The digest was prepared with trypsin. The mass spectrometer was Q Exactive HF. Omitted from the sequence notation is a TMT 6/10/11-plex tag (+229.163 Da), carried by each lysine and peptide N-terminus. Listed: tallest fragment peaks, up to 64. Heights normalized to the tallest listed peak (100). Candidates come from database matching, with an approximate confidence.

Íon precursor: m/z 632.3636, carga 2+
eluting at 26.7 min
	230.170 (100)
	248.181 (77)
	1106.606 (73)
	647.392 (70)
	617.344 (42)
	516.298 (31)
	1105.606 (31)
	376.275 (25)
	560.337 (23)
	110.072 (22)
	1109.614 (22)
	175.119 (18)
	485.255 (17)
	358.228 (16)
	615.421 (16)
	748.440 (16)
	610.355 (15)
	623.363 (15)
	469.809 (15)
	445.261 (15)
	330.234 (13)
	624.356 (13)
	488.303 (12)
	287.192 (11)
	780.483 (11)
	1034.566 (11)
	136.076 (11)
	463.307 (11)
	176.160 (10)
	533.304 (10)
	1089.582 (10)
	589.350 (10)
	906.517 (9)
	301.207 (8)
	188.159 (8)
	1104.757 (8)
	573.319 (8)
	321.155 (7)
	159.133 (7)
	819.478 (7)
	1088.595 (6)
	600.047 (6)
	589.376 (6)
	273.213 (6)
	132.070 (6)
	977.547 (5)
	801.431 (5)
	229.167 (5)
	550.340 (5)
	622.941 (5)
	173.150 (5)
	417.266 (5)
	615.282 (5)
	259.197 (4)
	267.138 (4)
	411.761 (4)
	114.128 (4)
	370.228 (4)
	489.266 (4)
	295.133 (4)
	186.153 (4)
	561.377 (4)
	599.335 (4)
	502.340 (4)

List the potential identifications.
GASAVEGSK
Confidence in the match: 99%

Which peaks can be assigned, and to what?
230.170 whole tag; 259.197 a1; 287.192 b1; 330.234 a2; 358.228 b2; 376.275 y1; 417.266 a3; 445.261 b3; 463.307 y2; 488.303 a4; 516.298 b4; 623.363 precursor-H2O++; 748.440 y5; 801.431 b7; 819.478 y6; 906.517 y7; 977.547 y8

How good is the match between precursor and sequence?
Error -8.7 ppm vs. calculated m/z 632.3691.

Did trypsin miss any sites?
No.

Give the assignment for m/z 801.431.
m/z 801.431: b7, the first 7 residues (GASAVEG), charge 1+.